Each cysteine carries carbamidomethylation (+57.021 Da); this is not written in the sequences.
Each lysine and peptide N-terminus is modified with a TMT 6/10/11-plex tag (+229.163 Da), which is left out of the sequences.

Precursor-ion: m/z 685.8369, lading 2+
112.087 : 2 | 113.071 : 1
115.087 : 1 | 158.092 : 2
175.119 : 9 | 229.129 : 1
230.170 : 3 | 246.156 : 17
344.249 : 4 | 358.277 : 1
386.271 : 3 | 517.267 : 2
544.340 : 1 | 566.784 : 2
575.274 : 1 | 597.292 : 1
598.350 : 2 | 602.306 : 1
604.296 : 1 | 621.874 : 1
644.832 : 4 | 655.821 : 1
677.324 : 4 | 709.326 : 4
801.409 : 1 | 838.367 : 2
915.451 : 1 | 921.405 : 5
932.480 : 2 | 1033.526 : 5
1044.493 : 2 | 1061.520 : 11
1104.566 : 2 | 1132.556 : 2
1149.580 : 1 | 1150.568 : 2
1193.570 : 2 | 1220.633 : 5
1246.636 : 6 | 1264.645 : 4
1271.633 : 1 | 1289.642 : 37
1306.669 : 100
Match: RM(ox)EGYNEAR
Reliability: 99%
Alternative assignments: nothing close
Mods: oxidation on M2
Formula: C53[13C]4H92N17[15N]O19S
Mass error: -1.4 ppm
Matched intensity: 27%
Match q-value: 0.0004
Neutral mass: 1369.659 Da
Stretches of unproven order: G4-E7
Fragment assignments:
| m/z | ion |
|---|---|
| 112.09 | imm R-NH3 |
| 158.09 | y_1-NH3 |
| 175.12 | y_1 |
| 229.13 | y_2-NH3 |
| 230.17 | tag ion |
| 246.16 | y_2 |
| 358.28 | a_1 |
| 386.27 | b_1 |
| 598.35 | b_3-CH4SO |
| 677.32 | prec-NH3++ |
| 709.33 | y_6 |
| 838.37 | y_7 |
| 921.41 | y_8-CH4SO |
| 932.48 | b_6-CH4SO |
| 1061.52 | b_7-CH4SO |
| 1132.56 | b_8-CH4SO |

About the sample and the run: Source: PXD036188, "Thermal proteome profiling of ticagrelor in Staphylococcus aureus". The analysed material came from Staphylococcus aureus. Conditions of this sample: tmt mix: ticagrelor doses and temperatures (2D thermal proteome profiling). The proteins underwent trypsin digestion. Run on Q Exactive.